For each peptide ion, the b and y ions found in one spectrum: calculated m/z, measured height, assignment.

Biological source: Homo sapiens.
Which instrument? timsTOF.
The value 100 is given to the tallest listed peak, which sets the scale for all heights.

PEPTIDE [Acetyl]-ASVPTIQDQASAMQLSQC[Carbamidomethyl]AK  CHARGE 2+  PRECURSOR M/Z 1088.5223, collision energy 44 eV
378.181, Intensität 50 y3
593.271, Intensität 32 y5
611.340, Intensität 68 b6
706.355, Intensität 54 y6
739.398, Intensität 26 b7
834.414, Intensität 30 y7
854.425, Intensität 58 b8
1053.521, Intensität 72 b10
1123.523, Intensität 100 y10
1140.553, Intensität 47 b11
1211.590, Intensität 58 b12
1322.619, Intensität 40 y12
1437.646, Intensität 25 y13
1565.705, Intensität 22 y14

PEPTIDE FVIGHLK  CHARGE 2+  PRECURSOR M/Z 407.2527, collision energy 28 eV
260.197, Intensität 27 y2
397.256, Intensität 100 y3
454.277, Intensität 61 y4
567.361, Intensität 47 y5
666.430, Intensität 50 y6
667.393, Intensität 26 b6

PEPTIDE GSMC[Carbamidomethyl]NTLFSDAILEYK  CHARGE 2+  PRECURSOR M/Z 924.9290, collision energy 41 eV
310.176, Intensität 61 y2
436.132, Intensität 71 b4
439.219, Intensität 94 y3
550.175, Intensität 53 b5
552.303, Intensität 57 y4
651.223, Intensität 100 b6
665.387, Intensität 67 y5
736.424, Intensität 45 y6
764.307, Intensität 41 b7
851.451, Intensität 61 y7
911.375, Intensität 21 b8
938.483, Intensität 55 y8
1085.551, Intensität 71 y9
1184.471, Intensität 19 b11
1198.635, Intensität 44 y10
1299.683, Intensität 20 y11
1413.726, Intensität 38 y12

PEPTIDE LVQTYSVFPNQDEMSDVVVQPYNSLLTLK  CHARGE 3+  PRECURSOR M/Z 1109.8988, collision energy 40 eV
361.245, Intensität 57 y3
474.329, Intensität 25 y4
524.805, Intensität 76 y9++
588.835, Intensität 77 y10++
605.329, Intensität 65 b5
638.369, Intensität 100 y11++
674.445, Intensität 49 y6
687.903, Intensität 41 y12++
692.361, Intensität 50 b6
737.437, Intensität 72 y13++
788.488, Intensität 37 y7
791.430, Intensität 44 b7
938.498, Intensität 20 b8
1048.604, Intensität 23 y9
1147.073, Intensität 63 y20++
1176.662, Intensität 62 y10
1195.599, Intensität 64 y21++
1269.133, Intensität 65 y22++
1275.731, Intensität 18 y11
1374.799, Intensität 19 y12
1443.715, Intensität 37 y25++

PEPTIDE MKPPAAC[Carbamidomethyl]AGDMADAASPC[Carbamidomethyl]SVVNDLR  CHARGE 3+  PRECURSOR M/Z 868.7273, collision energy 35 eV
260.143, Intensität 41 b2
288.203, Intensität 19 y2
403.230, Intensität 28 y3
517.273, Intensität 34 y4
530.266, Intensität 100 y9++
573.782, Intensität 47 y10++
596.323, Intensität 27 b6
609.301, Intensität 26 y11++
616.341, Intensität 37 y5
644.819, Intensität 39 y12++
658.775, Intensität 49 b13++
694.294, Intensität 40 b14++
715.410, Intensität 32 y6
729.812, Intensität 56 b15++
773.328, Intensität 54 b16++
802.442, Intensität 36 y7
962.472, Intensität 11 y8
994.920, Intensität 36 b20++
1059.525, Intensität 36 y9
1146.557, Intensität 11 y10
1158.989, Intensität 19 b23++
1217.594, Intensität 12 y11
1316.543, Intensität 27 b13
1403.658, Intensität 33 y13
1545.649, Intensität 14 b16

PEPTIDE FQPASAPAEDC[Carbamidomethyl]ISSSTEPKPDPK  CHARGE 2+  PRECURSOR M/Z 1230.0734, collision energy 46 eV
244.166, Intensität 76 y2
444.224, Intensität 96 b4
531.256, Intensität 100 b5
681.393, Intensität 54 y6
1085.547, Intensität 35 y10
1445.694, Intensität 35 y13

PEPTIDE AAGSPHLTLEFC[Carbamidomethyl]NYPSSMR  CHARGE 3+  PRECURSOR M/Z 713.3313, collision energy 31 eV
289.142, Intensität 14 y5++
370.673, Intensität 15 y6++
384.188, Intensität 6 b5
393.191, Intensität 8 y3
427.695, Intensität 20 y7++
480.223, Intensität 8 y4
489.256, Intensität 12 b10++
507.710, Intensität 12 y8++
521.247, Intensität 9 b6
562.790, Intensität 14 b11++
577.276, Intensität 100 y5
581.244, Intensität 18 y9++
634.331, Intensität 11 b7
642.806, Intensität 8 b12++
699.827, Intensität 20 b13++
735.378, Intensität 9 b8
740.340, Intensität 19 y6
752.832, Intensität 3 y12++
781.359, Intensität 23 b14++
809.374, Intensität 13 y13++
829.885, Intensität 20 b15++
848.462, Intensität 9 b9
854.383, Intensität 30 y7
926.429, Intensität 21 y15++
969.945, Intensität 15 y16++
977.505, Intensität 4 b10
998.456, Intensität 7 y17++
1014.413, Intensität 6 y8
1124.573, Intensität 13 b11
1161.482, Intensität 11 y9
1284.604, Intensität 10 b12
1398.647, Intensität 9 b13
1504.656, Intensität 4 y12

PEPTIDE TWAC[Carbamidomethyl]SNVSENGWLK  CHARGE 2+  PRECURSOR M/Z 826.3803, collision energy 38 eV
260.197, Intensität 57 y2
288.134, Intensität 61 b2
359.171, Intensität 100 b3
446.276, Intensität 50 y3
503.298, Intensität 49 y4
519.202, Intensität 87 b4
606.234, Intensität 88 b5
617.341, Intensität 74 y5
720.277, Intensität 53 b6
746.383, Intensität 41 y6
819.345, Intensität 28 b7
833.415, Intensität 58 y7
906.377, Intensität 28 b8
932.484, Intensität 32 y8
1035.420, Intensität 28 b9
1046.526, Intensität 27 y9
1133.559, Intensität 44 y10
1293.589, Intensität 27 y11
1364.626, Intensität 13 y12
1392.564, Intensität 26 b12

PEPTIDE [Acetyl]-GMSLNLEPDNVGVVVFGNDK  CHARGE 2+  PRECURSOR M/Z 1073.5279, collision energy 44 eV
262.140, Intensität 100 y2
318.112, Intensität 60 b3
376.183, Intensität 66 y3
433.204, Intensität 70 y4
545.239, Intensität 77 b5
580.273, Intensität 48 y5
658.323, Intensität 60 b6
679.341, Intensität 68 y6
778.409, Intensität 46 y7
787.365, Intensität 48 b7
934.499, Intensität 41 y9
1147.611, Intensität 56 y11
1212.557, Intensität 34 b11
1269.578, Intensität 46 b12
1359.690, Intensität 87 y13
1488.733, Intensität 31 y14
1566.783, Intensität 27 b15

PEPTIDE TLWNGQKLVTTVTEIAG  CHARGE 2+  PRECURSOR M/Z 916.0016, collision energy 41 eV
389.203, Intensität 47 y4
401.218, Intensität 78 b3
490.251, Intensität 100 y5
515.261, Intensität 45 b4
572.283, Intensität 28 b5
589.319, Intensität 75 y6
690.367, Intensität 79 y7
700.341, Intensität 52 b6
791.415, Intensität 91 y8
828.436, Intensität 74 b7
941.520, Intensität 57 b8
1003.567, Intensität 37 y10
1040.589, Intensität 74 b9
1131.662, Intensität 64 y11
1141.636, Intensität 41 b10
1242.684, Intensität 41 b11
1341.753, Intensität 41 b12
1442.800, Intensität 26 b13
1571.843, Intensität 64 b14
1684.927, Intensität 31 b15